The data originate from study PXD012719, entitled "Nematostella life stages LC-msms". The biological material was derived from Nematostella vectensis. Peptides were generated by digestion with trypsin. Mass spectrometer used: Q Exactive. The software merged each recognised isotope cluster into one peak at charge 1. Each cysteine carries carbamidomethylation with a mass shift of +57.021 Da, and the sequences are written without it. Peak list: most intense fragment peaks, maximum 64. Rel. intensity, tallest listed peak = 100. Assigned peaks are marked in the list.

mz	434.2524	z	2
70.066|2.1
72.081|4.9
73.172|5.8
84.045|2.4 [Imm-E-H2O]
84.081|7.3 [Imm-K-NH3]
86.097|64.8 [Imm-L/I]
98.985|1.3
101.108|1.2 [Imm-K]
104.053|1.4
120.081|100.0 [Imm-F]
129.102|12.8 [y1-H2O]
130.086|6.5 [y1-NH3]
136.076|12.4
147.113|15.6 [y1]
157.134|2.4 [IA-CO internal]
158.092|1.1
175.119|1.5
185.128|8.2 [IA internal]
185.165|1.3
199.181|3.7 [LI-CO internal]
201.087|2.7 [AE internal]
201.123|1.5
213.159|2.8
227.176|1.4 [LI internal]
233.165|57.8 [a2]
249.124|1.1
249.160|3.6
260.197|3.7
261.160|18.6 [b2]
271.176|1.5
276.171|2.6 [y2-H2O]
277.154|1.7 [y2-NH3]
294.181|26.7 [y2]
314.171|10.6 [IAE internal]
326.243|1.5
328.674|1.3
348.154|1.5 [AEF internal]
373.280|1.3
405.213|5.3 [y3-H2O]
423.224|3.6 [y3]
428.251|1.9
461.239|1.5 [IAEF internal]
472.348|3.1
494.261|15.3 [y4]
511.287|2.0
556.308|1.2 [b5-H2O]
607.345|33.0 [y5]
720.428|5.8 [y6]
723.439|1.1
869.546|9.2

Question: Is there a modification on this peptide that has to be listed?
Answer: None to report.

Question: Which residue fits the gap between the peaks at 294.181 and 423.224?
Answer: The difference is 129.043, which corresponds to glutamate (E), residue mass 129.043.

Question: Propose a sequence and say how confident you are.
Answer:
1. FLIAEFK	99%

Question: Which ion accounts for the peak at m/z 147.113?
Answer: Identity of m/z 147.113: y1 - the last residue (K), charge 1+.